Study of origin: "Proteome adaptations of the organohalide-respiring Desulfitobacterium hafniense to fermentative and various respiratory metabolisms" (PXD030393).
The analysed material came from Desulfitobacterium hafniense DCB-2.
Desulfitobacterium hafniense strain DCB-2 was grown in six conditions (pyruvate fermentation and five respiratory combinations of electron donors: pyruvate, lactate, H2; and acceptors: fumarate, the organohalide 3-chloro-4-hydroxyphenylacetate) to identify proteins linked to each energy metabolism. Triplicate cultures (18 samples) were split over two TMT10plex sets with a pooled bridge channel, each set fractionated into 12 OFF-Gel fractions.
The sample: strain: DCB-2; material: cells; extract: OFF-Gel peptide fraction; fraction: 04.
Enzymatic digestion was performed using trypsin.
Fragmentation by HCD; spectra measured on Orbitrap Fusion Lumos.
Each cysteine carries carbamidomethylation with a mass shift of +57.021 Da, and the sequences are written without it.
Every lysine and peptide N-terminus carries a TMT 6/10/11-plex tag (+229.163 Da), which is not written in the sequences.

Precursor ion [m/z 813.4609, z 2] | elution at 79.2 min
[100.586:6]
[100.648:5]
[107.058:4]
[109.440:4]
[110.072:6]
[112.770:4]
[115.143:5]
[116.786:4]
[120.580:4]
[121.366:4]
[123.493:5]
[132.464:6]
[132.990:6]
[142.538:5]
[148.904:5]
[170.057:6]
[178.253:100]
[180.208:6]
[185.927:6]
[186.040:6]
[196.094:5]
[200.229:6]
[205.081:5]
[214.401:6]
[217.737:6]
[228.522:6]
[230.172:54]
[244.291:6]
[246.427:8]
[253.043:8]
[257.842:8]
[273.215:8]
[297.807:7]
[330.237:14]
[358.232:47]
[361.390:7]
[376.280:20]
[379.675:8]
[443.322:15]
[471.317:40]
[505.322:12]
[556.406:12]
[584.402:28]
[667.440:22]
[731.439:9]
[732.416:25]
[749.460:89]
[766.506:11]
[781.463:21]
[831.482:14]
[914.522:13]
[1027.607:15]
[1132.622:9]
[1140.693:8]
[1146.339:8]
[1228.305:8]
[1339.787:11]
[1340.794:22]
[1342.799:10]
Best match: QLLM[Oxidation]VSGM[Oxidation]EK (99%)
Calculated mass: 1624.8934 Da
Matched intensity: 41%
Cleavages seen: 6 of 9
Protein match: Aspartate--tRNA(Asp/Asn) ligase (aspS, B8FQR6)
Position in protein: 204-213
Organism: Desulfitobacterium hafniense
Measured neutral mass: 1624.907 Da
Order not shown by the fragments: V5-M8
Interpreted peaks: 230.172 whole tag, 330.237 a1+, 358.232 b1+, 376.280 y1+, 443.322 a2+, 471.317 b2+, 505.322 y2+, 556.406 a3+, 584.402 b3+, 667.440 b4-CH4SO+, 731.439 b4+, 732.416 y5-CH4SO+, 766.506 b5-CH4SO+, 781.463 p-CH4SO++, 831.482 y6-CH4SO+